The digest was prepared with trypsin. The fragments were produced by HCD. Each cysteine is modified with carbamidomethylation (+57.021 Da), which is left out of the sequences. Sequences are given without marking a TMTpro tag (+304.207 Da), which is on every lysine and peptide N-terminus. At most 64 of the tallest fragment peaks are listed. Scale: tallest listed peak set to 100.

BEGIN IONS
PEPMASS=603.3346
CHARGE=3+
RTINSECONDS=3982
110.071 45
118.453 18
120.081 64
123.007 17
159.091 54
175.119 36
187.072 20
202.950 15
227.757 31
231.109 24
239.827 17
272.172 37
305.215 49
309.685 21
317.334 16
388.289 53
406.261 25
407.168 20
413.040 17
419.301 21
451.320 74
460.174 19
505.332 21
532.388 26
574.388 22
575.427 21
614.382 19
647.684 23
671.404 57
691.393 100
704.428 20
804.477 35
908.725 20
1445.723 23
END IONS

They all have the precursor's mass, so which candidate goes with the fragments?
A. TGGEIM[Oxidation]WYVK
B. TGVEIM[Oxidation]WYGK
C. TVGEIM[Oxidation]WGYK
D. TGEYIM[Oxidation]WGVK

Best fit: C

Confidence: almost certain
Fragment matches: Imm-W = 159.091 | cleaved tag = 305.215 | b1 = 406.261 | int. WGY = 407.168 | y1 = 451.320 | b2 = 505.332 | y2 = 614.382 | y3 = 671.404 | b4 = 691.393 | b5 = 804.477